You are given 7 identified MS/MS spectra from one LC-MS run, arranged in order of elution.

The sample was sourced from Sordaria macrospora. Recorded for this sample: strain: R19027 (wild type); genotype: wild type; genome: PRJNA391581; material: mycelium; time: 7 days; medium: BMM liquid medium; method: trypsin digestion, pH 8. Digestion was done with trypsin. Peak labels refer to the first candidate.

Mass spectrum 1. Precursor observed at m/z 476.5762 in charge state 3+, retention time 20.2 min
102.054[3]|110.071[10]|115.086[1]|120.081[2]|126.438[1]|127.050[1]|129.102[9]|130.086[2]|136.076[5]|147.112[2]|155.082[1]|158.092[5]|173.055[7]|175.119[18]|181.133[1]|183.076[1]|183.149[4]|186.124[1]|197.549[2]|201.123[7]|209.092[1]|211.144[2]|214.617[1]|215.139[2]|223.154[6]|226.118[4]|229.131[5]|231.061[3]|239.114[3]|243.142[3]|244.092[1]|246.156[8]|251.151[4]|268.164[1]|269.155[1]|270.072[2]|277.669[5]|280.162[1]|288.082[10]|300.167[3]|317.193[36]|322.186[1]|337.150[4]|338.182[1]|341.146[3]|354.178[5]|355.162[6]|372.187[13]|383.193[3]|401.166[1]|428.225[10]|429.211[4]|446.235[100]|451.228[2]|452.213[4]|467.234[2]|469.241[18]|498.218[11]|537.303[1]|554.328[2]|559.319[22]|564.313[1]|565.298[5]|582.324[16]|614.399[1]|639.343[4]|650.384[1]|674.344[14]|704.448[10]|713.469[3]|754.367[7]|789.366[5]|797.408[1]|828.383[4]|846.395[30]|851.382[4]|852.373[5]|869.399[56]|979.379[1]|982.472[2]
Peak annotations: 446.24 is y4, 869.40 is b8, 317.19 is y3, 846.40 is y8, 559.32 is y5, 175.12 is y1, 469.24 is b4, 582.32 is b5, 674.34 is y6, 372.19 is b3, 498.22 is int(PIGDD), 428.23 is y4-H2O, 288.08 is int(GDD), 246.16 is y2, 754.37 is b7, 173.06 is int(GD), 355.16 is b3-NH3, 229.13 is y2-NH3, 565.30 is b5-NH3, 354.18 is b3-H2O, 789.37 is y7, 158.09 is y1-NH3, 852.37 is b8-NH3, 639.34 is b6, 851.38 is b8-H2O, 183.15 is int(PI-CO), 226.12 is b2-NH3, 452.21 is b4-NH3, 828.38 is y8-H2O, 429.21 is y4-NH3, 102.05 is immonium E, 300.17 is y3-NH3, 243.14 is b2, 383.19 is int(PIGD), 231.06 is int(DD), 341.15 is int(NEP), 211.14 is int(PI), 451.23 is b4-H2O, 554.33 is a5, 982.47 is b9, 280.16 is y5 2+, 244.09 is int(NE), 564.31 is b5-H2O, 214.62 is y4-H2O 2+, 401.17 is int(IGDD), 268.16 is int(PIG)
Peptide: KNEPIGDDIEAAR
Estimated confidence: 99%
Bond coverage: 11 of 12
Order taken from the database: K1-N2

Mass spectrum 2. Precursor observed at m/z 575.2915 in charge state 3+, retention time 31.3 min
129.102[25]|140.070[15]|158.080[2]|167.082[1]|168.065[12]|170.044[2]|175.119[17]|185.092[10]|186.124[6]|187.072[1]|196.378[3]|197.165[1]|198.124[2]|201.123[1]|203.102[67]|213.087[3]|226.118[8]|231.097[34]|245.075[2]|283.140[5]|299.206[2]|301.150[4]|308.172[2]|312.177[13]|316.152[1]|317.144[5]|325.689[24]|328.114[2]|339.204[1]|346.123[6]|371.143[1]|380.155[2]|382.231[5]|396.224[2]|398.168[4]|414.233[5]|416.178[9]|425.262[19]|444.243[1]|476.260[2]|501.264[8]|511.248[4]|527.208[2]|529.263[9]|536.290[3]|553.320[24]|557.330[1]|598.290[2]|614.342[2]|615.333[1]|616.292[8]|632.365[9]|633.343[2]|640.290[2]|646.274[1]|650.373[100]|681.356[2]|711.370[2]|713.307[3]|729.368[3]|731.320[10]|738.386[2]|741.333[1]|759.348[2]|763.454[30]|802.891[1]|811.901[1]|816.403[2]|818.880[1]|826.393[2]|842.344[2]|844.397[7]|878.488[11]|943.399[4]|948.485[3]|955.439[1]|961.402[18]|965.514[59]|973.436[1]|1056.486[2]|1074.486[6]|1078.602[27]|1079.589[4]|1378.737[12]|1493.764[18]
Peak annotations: 650.37 is y5, 203.10 is a2, 965.51 is y8, 231.10 is b2, 763.45 is y6, 1078.60 is y9, 325.69 is y5 2+, 553.32 is y4, 425.26 is y3, 961.40 is b9, 1493.76 is y13, 175.12 is y1, 312.18 is y2, 1378.74 is y12, 878.49 is y7, 632.37 is y11 2+, 416.18 is int(DN[Deamidated]GK), 226.12 is int(PQ), 346.12 is b3, 186.12 is int(GK), 1074.49 is b10, 382.23 is y6 2+, 414.23 is int(N[Deamidated]GKI), 301.15 is int(N[Deamidated]GK), 943.40 is b9-H2O, 536.29 is y4-NH3, 948.49 is y8-NH3, 213.09 is b2-H2O, 633.34 is y5-NH3, 738.39 is y13-H2O 2+, 759.35 is b7, 476.26 is int(PQLH), 245.08 is int(ED), 299.21 is int(GKI), 198.12 is int(PQ-CO), 1056.49 is b10-H2O, 681.36 is y12-NH3 2+, 328.11 is b3-H2O, 741.33 is b7-H2O, 811.90 is y14 2+, 646.27 is b6, 201.12 is int(IS), 444.24 is int(KISD), 316.15 is int(ISD), 339.20 is int(LPQ), 802.89 is y14-H2O 2+
Peptide: TEDN[Deamidated]GKISDLPQLHR
Estimated confidence: 98%
Bond coverage: 13 of 14
Order taken from the database: G5-K6

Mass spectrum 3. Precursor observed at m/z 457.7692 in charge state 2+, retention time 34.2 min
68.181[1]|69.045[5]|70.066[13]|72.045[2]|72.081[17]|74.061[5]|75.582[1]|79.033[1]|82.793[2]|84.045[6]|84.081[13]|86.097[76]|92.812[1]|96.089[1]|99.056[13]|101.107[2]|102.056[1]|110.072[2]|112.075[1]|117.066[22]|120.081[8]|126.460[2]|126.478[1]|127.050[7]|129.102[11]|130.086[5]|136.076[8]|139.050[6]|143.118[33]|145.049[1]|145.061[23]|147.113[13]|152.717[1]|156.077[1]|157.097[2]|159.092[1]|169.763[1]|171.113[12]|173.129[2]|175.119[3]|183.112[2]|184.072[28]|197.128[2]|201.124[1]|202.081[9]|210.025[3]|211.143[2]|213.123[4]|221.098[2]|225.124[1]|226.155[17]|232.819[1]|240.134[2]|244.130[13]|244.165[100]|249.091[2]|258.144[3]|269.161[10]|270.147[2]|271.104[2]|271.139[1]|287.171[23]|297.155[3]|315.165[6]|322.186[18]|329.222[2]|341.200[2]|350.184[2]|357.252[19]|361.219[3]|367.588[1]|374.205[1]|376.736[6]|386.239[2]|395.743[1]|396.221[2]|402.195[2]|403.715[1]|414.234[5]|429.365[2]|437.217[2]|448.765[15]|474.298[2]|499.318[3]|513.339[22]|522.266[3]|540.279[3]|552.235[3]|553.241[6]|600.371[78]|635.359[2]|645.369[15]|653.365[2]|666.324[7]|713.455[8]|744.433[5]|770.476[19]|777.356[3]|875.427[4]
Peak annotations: 244.17 is y2, 600.37 is y6, 86.10 is immonium L/I, 143.12 is int(GL-CO), 184.07 is b3-H2O, 145.06 is b2, 287.17 is a4, 513.34 is y5, 117.07 is a2, 770.48 is y8, 357.25 is y3, 226.16 is y2-H2O, 72.08 is immonium V, 448.77 is prec-H2O 2+, 244.13 is int(SGV), 147.11 is y1, 70.07 is immonium P, 84.08 is immonium K-NH3, 171.11 is int(GL), 129.10 is y1-H2O, 202.08 is b3, 713.46 is y7, 127.05 is b2-H2O, 315.17 is b4, 376.74 is y8-H2O 2+, 130.09 is y1-NH3, 540.28 is b7-H2O, 258.14 is int(SGL), 297.16 is b4-H2O, 157.10 is int(GV), 653.37 is b8-H2O, 101.11 is immonium K, 173.13 is int(LS-CO), 240.13 is int(SGL-H2O), 211.14 is int(LP), 183.11 is int(LS-H2O), 402.20 is b5, 201.12 is int(LS), 374.21 is a5
Peptide: GSGLSGVLPK
Estimated confidence: 99%
Bond coverage: 7 of 9
Order taken from the database: G1-S2, G6-V7

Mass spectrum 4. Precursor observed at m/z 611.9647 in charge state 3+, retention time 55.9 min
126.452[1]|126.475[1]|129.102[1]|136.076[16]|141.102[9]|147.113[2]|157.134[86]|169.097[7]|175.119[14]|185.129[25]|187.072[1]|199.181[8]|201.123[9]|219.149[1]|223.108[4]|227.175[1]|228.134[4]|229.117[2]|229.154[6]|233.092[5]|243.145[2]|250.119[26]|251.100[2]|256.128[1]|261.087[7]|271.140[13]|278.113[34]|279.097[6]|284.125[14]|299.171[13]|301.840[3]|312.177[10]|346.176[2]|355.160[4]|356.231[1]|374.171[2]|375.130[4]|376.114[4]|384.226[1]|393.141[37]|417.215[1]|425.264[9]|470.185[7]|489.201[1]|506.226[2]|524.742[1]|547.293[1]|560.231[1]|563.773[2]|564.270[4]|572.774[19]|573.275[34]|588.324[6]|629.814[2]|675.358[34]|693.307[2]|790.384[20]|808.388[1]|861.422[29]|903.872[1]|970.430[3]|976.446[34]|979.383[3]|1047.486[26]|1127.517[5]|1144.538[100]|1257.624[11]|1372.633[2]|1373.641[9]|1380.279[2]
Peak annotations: 1144.54 is y10, 157.13 is a2, 393.14 is int(NYD), 675.36 is y5, 278.11 is int(NY), 976.45 is y8, 861.42 is y7, 250.12 is int(NY-CO), 1047.49 is y9, 185.13 is b2, 790.38 is y6, 572.77 is y10 2+, 136.08 is immonium Y, 284.13 is int(PAD), 175.12 is y1, 299.17 is b3, 1257.62 is y11, 312.18 is y2, 141.10 is int(PA-CO), 201.12 is int(DL-CO), 425.26 is y3, 169.10 is int(PA), 470.19 is int(PADAD), 588.32 is y4, 279.10 is int(YD), 1127.52 is y10-NH3, 355.16 is int(PADA), 228.13 is int(IN), 506.23 is int(INYD), 563.77 is y10-H2O 2+, 229.12 is int(DL), 560.23 is b5-NH3, 187.07 is int(AD)
Peptide: AINYDLPADADSYLHR
Estimated confidence: 99%
Bond coverage: 13 of 15
Order taken from the database: A1-I2, Y4-D5

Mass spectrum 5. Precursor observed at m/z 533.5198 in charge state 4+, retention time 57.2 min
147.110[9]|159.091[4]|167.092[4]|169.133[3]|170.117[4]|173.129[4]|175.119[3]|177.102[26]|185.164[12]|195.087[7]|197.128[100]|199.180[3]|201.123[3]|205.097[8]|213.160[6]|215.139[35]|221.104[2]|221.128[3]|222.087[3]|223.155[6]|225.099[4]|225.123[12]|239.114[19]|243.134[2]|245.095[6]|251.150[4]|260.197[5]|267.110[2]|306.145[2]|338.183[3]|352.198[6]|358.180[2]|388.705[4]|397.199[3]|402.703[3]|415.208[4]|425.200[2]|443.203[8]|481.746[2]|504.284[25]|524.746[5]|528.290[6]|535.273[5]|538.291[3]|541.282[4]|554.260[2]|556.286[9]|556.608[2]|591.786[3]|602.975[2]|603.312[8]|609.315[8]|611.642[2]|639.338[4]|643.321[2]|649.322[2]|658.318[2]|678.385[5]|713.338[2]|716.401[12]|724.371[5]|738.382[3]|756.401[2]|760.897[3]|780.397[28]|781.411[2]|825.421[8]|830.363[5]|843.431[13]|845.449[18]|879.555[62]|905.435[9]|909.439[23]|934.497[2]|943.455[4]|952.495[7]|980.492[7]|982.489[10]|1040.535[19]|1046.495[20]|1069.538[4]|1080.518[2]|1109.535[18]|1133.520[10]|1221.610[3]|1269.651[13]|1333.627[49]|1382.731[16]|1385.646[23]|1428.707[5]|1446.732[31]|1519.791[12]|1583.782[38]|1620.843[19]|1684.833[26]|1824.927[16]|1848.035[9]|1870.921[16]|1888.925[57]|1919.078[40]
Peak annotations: 1888.93 is y16, 1333.63 is y11, 1583.78 is y13, 215.14 is a2, 1446.73 is y12, 780.40 is y6, 1684.83 is y14, 504.28 is y4, 909.44 is y7, 1046.50 is y8, 1620.84 is y14-CH4SO, 1382.73 is y12-CH4SO, 1824.93 is y16-CH4SO, 1870.92 is y16-H2O, 1269.65 is y11-CH4SO, 716.40 is y6-CH4SO, 1519.79 is y13-CH4SO, 225.12 is b2-H2O, 1133.52 is y9, 443.20 is int(GFTH), 603.31 is y5-CH4SO, 352.20 is int(THI), 1428.71 is y12-H2O, 260.20 is y2, 1069.54 is y9-CH4SO, 338.18 is int(HIS), 243.13 is b2, 658.32 is y11-H2O 2+, 306.15 is int(GFT), 358.18 is int(PM[Oxidation]I)
Peptide: EIGFTHISLSHELM[Dioxidation]PM[Oxidation]IK
Estimated confidence: 85%
Also possible: none of these (15%)
Bond coverage: 11 of 17
Order taken from the database: E1-I2, G3-F4, S8-L9, L13-M14, P15-M16, I17-K18

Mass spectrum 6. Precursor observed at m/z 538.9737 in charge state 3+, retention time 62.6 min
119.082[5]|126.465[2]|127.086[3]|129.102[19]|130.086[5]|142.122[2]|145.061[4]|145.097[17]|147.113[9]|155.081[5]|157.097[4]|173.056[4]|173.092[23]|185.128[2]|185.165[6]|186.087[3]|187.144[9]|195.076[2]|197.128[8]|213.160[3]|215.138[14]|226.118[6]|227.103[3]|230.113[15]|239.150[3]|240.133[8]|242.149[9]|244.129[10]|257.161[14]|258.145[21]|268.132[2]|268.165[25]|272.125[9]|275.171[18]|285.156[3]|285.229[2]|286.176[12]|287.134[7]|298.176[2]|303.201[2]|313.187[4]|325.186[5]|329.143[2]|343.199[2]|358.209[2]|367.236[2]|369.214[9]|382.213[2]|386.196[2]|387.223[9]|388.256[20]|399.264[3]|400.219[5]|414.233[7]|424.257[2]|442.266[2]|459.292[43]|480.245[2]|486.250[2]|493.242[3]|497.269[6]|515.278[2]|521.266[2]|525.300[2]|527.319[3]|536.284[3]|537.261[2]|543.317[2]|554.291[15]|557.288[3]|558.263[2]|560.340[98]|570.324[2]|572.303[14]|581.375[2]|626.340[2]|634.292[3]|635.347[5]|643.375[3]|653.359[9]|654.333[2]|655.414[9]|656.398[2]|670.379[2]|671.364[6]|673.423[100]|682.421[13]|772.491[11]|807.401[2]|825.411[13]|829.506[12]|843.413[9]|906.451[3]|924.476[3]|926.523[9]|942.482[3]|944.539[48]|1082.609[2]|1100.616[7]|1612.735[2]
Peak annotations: 673.42 is y6, 560.34 is y5, 944.54 is y9, 459.29 is y4, 268.17 is b3-H2O, 173.09 is b2, 258.15 is y2-NH3, 388.26 is y3, 129.10 is y1-H2O, 275.17 is y2, 145.10 is a2, 230.11 is int(TQ), 554.29 is b6-H2O, 572.30 is b6, 257.16 is y2-H2O, 215.14 is int(TL), 825.41 is b9-H2O, 829.51 is y8, 286.18 is b3, 772.49 is y7, 272.13 is int(GVN[Deamidated]), 242.15 is int(LQ), 843.41 is b9, 187.14 is int(TL-CO), 655.41 is y6-H2O, 926.52 is y9-H2O, 653.36 is b7-H2O, 147.11 is y1, 387.22 is b4, 369.21 is b4-H2O, 197.13 is int(TL-H2O), 1100.62 is y11, 287.13 is int(TQG), 414.23 is int(TALQ), 497.27 is b5-H2O, 671.36 is b7, 185.17 is int(VL-CO), 325.19 is int(LTQ-H2O), 400.22 is int(LTQG), 155.08 is b2-H2O, 130.09 is y1-NH3, 145.06 is int(N[Deamidated]G-CO), 313.19 is int(ALQ), 157.10 is int(GV), 173.06 is int(N[Deamidated]G), 924.48 is b10-H2O, 643.38 is a7, 285.16 is int(QGV), 213.16 is int(VL), 186.09 is int(QG), 942.48 is b10, 343.20 is int(LTQ), 656.40 is y6-NH3, 515.28 is b5, 1082.61 is y11-H2O, 442.27 is y4-NH3, 185.13 is int(AL), 329.14 is int(GVN[Deamidated]G), 543.32 is y5-NH3
Peptide: ATLTQGVN[Deamidated]GVLTALQK
Estimated confidence: 99%
Bond coverage: 14 of 15
Order taken from the database: A1-T2

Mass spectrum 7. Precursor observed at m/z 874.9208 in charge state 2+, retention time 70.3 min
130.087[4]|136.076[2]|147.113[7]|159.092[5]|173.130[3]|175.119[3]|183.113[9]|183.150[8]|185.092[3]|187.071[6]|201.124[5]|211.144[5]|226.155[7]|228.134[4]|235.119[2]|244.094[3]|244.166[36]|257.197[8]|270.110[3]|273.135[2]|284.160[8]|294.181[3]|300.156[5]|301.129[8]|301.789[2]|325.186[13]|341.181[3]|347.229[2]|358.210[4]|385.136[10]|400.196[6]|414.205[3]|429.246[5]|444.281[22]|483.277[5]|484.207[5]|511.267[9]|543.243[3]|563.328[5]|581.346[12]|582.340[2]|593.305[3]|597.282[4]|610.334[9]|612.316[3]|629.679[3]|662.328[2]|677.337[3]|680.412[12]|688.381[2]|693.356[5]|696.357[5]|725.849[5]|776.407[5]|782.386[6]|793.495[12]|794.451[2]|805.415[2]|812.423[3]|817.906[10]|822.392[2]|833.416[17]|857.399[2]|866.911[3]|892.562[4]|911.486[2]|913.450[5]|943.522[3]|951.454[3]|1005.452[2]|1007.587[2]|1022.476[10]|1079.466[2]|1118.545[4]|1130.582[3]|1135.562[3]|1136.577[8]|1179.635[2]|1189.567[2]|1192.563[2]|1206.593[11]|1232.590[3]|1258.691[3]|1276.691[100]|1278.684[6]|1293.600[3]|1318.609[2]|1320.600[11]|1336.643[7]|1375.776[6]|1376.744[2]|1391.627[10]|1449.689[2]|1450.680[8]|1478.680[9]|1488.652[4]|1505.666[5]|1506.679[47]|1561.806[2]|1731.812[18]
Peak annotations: 244.17 is y2, 1206.59 is y11, 1320.60 is b12, 1022.48 is y9, 1391.63 is b13, 226.16 is y2-H2O, 147.11 is y1, 187.07 is b2, 1505.67 is b14, 693.36 is y6, 429.25 is y4, 300.16 is b3, 1118.55 is y10-NH3, 130.09 is y1-NH3, 358.21 is y3, 1488.65 is b14-NH3, 414.21 is b4, 1135.56 is y10, 341.18 is y3-NH3, 543.24 is b5, 951.45 is y8, 822.39 is y7, 1189.57 is y11-NH3, 1005.45 is y9-NH3, 1318.61 is y12-NH3, 1449.69 is y13
Peptide: DALNEALAEELEANPK, carrying a sodium ion in place of a proton (+21.982 Da) at an undetermined site
Estimated confidence: 90%